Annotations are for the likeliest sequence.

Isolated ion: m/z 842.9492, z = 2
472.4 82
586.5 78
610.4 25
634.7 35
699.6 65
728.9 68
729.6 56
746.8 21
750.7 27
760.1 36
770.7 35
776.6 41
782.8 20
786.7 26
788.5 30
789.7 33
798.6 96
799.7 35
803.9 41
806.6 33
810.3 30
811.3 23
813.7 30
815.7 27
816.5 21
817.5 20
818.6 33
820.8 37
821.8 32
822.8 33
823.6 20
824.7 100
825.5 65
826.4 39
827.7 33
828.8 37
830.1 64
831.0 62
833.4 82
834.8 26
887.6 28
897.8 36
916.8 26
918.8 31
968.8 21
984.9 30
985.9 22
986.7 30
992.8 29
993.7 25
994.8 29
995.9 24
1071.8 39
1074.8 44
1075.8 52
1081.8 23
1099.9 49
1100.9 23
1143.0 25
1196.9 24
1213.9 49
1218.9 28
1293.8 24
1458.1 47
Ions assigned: {"472.4": "y4", "586.5": "y5", "699.6": "y6", "798.6": "y7", "897.8": "y8", "984.9": "y9", "1071.8": "y10", "1143.0": "y11", "729.6": "y14++", "788.5": "b8", "887.6": "b9", "986.7": "b10", "1213.9": "b12", "1293.8": "b13-NH3", "799.7": "y7 13C", "985.9": "y9 13C"}
Sequence: VQEGEASSVVLNPSIR, probability 0.99
Formula: C71H121N21O26 | Calculated mass: 1683.8792 Da | Mass error: +2.8 ppm | Share of listed intensity explained: 30% | Bond coverage: 9 of 15 | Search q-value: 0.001 | Protein match: Uncharacterized protein (SELMODRAFT_437606, D8QNB7) | Location: 557-572 | Organism: Selaginella moellendorffii | Order not fixed by the main ion series: V1-Q2, E3-E5, P13-R16

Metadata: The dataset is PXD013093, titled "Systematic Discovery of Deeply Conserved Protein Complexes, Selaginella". Species sampled: Selaginella moellendorffii. Proteolysis: trypsin. Instrument = Orbitrap Fusion Lumos. The fragment scans are low resolution (about ±0.5 m/z).